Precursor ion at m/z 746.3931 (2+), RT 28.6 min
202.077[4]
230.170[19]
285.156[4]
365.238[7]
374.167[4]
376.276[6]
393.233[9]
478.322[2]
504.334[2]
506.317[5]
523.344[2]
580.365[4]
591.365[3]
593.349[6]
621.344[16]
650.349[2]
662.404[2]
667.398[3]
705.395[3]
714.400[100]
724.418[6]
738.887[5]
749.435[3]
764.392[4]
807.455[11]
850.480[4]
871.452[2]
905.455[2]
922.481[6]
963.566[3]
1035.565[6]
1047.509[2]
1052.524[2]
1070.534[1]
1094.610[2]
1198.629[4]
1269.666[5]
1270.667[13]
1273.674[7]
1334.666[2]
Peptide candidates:
  [+229.1629]-YLDM[+15.9949]GSGFK[+229.1629] 0.90
PTMs: a TMT 6/10/11-plex tag on the N-terminus, oxidation on M4 and a TMT 6/10/11-plex tag on K9
Monoisotopic mass: 1490.7845 Da
Mass error: -8.6 ppm
Share of listed intensity explained: 73%
Backbone bonds with an ion: 8 of 8
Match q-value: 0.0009
Precursor neutral mass: 1490.772 Da
Residues the ladder does not order: none
Peak labels:
202.077[4] "?"
230.170[19] "tag ion"
285.156[4] "?"
365.238[7] "a1"
374.167[4] "?"
376.276[6] "y1"
393.233[9] "b1"
478.322[2] "a2"
504.334[2] "?"
506.317[5] "b2"
523.344[2] "y2"
580.365[4] "y3"
591.365[3] "?"
593.349[6] "a3"
621.344[16] "b3"
650.349[2] "?"
662.404[2] "?"
667.398[3] "y4"
705.395[3] "?"
714.400[100] "parent-CH4SO²⁺"
724.418[6] "y5"
738.887[5] "?"
749.435[3] "?"
764.392[4] "?"
807.455[11] "y6-CH4SO"
850.480[4] "?"
871.452[2] "y6"
905.455[2] "b7-CH4SO"
922.481[6] "y7-CH4SO"
963.566[3] "?"
1035.565[6] "y8-CH4SO"
1047.509[2] "?"
1052.524[2] "b8-CH4SO"
1070.534[1] "?"
1094.610[2] "?"
1198.629[4] "?"
1269.666[5] "?"
1270.667[13] "?"
1273.674[7] "?"
1334.666[2] "?"

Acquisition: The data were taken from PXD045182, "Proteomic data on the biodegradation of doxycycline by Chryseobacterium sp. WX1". The sample analysed here came from Chryseobacterium sp. P567. Sample conditions: strain: WX1; material: cells; time: 24 h; medium: doxycycline degradation medium. The proteins underwent trypsin digestion. For these measurements the instrument was Orbitrap Exploris 480 and fragmentation was done by HCD.